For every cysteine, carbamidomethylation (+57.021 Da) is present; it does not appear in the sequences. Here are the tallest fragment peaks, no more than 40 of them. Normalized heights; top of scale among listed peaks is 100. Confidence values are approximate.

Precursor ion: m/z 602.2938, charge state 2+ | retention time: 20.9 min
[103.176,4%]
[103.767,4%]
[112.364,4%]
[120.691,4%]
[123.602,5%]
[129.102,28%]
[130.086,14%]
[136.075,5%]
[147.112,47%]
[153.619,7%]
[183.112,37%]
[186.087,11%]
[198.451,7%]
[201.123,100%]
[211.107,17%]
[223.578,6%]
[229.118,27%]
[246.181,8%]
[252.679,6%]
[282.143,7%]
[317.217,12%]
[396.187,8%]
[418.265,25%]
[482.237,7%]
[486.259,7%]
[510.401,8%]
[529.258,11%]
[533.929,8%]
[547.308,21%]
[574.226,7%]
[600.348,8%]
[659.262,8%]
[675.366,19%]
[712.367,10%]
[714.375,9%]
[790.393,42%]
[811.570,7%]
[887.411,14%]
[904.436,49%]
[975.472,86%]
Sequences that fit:
  EVANDQETAVK	near certain
Mods: none; Calculated monoisotopic mass: 1202.5779 Da; Error: -4.0 ppm; Intensity explained: 76%; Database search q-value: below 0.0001; Measured neutral mass: 1202.573 Da; Order taken from the database: E1-V2
Fragment assignments:
[103.176,4%] = unknown
[103.767,4%] = unknown
[112.364,4%] = unknown
[120.691,4%] = unknown
[123.602,5%] = unknown
[129.102,28%] = y1-H2O
[130.086,14%] = y1-NH3
[136.075,5%] = unknown
[147.112,47%] = y1
[153.619,7%] = unknown
[183.112,37%] = unknown
[186.087,11%] = internal AN
[198.451,7%] = unknown
[201.123,100%] = a2
[211.107,17%] = b2-H2O
[223.578,6%] = unknown
[229.118,27%] = b2
[246.181,8%] = y2
[252.679,6%] = unknown
[282.143,7%] = b3-H2O
[317.217,12%] = y3
[396.187,8%] = b4-H2O
[418.265,25%] = y4
[482.237,7%] = unknown
[486.259,7%] = unknown
[510.401,8%] = unknown
[529.258,11%] = y10-NH3^2+
[533.929,8%] = unknown
[547.308,21%] = y5
[574.226,7%] = unknown
[600.348,8%] = unknown
[659.262,8%] = unknown
[675.366,19%] = y6
[712.367,10%] = unknown
[714.375,9%] = unknown
[790.393,42%] = y7
[811.570,7%] = unknown
[887.411,14%] = y8-NH3
[904.436,49%] = y8
[975.472,86%] = y9

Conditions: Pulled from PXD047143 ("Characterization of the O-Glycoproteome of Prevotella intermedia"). In terms of species, the sample is from Prevotella intermedia ATCC 25611 = DSM 20706. Experimental condition: strain: ATCC 25611. The protease here was trypsin. Measurements were performed with Orbitrap Fusion Lumos as the instrument.